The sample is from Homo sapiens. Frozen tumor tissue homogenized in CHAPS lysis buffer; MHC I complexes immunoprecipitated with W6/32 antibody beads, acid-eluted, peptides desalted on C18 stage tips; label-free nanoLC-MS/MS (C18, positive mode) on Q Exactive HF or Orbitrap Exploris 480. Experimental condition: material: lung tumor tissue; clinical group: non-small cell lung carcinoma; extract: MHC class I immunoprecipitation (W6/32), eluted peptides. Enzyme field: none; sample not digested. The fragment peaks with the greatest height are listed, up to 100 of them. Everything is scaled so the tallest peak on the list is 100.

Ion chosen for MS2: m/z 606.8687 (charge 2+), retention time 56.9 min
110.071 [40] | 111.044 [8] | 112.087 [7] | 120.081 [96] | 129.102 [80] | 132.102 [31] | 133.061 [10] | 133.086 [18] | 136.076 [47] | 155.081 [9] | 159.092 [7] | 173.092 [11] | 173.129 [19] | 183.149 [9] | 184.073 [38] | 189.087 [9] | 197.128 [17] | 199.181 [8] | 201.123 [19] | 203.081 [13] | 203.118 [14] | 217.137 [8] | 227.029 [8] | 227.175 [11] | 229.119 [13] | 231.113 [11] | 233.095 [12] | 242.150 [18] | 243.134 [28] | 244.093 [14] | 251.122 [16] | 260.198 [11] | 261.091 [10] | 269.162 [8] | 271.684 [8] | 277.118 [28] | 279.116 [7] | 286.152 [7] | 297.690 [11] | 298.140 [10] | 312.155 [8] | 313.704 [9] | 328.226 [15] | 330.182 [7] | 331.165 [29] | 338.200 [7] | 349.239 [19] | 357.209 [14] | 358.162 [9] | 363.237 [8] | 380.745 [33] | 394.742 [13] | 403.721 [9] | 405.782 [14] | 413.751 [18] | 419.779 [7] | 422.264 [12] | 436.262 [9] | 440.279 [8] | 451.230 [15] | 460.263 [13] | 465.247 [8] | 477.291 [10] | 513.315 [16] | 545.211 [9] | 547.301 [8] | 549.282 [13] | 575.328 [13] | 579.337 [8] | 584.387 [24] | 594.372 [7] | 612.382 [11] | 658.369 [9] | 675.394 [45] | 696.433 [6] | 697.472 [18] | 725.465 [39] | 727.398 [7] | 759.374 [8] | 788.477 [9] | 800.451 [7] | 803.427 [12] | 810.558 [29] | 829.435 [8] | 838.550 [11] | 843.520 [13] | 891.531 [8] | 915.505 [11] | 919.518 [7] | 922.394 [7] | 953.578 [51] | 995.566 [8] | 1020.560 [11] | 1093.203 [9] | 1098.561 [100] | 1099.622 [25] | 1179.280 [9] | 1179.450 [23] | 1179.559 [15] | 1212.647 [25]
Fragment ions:
132.10,y1
286.15,b2
513.32,b4
612.38,b5
725.47,b6
363.24,b6²⁺
838.55,b7
419.78,b7²⁺
953.58,b8
477.29,b8²⁺
242.15,y2-H2O
243.13,y2-NH3
358.16,y3-NH3
594.37,b5-H2O
297.69,b5-H2O²⁺
584.39,a5
697.47,a6
810.56,a7
112.09,immonium R-NH3
Potential peptides:
1. REVKVLLDQL, fairly confident
Modified residues: none; Molecular formula: C54H97N15O16; Monoisotopic mass: 1211.7238 Da; Organism: Homo sapiens; Precursor neutral mass: 1211.723 Da; Stretches of unproven order: R1-E2, V3-K4